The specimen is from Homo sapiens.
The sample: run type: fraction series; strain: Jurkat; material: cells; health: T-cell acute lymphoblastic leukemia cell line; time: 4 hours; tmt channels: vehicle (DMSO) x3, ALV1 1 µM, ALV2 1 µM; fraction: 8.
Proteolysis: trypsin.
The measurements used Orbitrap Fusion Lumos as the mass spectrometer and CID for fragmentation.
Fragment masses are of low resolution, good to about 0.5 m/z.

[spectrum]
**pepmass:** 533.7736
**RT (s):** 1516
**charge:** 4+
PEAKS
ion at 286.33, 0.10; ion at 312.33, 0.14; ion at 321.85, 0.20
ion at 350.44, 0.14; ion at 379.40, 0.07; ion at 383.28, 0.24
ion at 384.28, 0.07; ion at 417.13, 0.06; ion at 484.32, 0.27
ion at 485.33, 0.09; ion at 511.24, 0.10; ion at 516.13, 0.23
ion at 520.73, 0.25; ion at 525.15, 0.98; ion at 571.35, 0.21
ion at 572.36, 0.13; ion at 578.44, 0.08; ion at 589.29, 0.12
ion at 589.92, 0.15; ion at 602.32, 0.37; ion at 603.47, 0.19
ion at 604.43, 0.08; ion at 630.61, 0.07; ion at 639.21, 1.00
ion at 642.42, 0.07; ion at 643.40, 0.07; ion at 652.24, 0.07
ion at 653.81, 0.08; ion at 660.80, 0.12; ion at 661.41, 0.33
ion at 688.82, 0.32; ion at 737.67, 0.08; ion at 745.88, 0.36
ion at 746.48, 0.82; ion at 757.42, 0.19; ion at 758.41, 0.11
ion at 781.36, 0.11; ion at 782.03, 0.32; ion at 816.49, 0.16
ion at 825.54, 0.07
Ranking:
- (tmt)-EENPLNHNVVDASTAHR [0.99]
Modified residues: a TMT 6/10/11-plex tag on the N-terminus
Molecular formula: C86[13C]4H143N28[15N]O31
Precursor mass error: +2.0 ppm
Matched intensity: 51%
Protein: BCL-6 corepressor (BCOR, Q6W2J9)
Position in protein: 47-63
Organism: Homo sapiens
Precursor neutral mass: 2131.065 Da
Peaks accounted for: y5(2+) or y8(3+) 286.33, y2 312.33, y6(2+) 321.85, y7(2+) 379.40, y3 383.28, y3 iso1 384.28, y4 484.32, y4 iso1 485.33, y14(3+) 511.24, y5 571.35, b8(2+) 589.29, b3 602.32, b3 iso1 603.47, b9(2+) 639.21, y6 642.42, y12(2+) 660.80, b10(2+) 688.82, b11(2+) 745.88, y7 757.42, y7 iso1 758.41, b12(2+) 781.36